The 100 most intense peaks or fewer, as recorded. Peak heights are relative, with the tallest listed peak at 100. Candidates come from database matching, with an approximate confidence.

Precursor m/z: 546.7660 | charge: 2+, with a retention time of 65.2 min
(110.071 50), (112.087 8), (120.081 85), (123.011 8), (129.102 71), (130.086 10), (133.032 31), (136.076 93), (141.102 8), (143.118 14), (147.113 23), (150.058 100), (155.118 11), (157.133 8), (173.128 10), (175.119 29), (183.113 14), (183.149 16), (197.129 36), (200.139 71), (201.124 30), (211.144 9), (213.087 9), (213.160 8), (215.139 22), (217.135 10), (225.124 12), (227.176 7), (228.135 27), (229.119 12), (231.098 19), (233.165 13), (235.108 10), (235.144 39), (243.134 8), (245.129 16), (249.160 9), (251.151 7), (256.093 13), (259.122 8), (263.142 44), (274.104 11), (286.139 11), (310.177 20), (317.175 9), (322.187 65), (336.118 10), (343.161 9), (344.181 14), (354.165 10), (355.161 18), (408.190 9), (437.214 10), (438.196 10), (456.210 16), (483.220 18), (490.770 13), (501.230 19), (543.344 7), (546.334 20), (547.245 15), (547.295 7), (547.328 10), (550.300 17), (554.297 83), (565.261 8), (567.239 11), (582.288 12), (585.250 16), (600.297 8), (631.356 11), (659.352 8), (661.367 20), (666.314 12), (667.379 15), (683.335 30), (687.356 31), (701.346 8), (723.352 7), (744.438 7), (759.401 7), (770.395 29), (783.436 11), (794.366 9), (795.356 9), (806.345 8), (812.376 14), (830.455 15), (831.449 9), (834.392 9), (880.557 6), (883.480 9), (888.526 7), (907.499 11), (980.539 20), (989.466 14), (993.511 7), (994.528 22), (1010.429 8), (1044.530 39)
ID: NIDGTVTELM
Assignment confidence: near certain
Modifications: none
Molecular formula: C45H77N11O18S
Mass error: +0.5 ppm
Bonds covered: 7 of 9
Neutral mass: 1091.517 Da
Specificity: one end was not made by the enzyme
Residues the ladder does not order: N1-I2, G4-T5
Fragment annotation:
- 150.058: y1
- 200.139: a2
- 228.135: b2
- 263.142: y2
- 343.161: b3
- 483.220: b5-H2O
- 501.230: b5
- 582.288: b6-H2O
- 600.297: b6
- 683.335: b7-H2O
- 701.346: b7
- 812.376: b8-H2O

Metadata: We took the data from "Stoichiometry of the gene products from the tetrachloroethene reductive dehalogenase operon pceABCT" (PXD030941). Cleaved with trypsin. Which instrument? Orbitrap Exploris 480.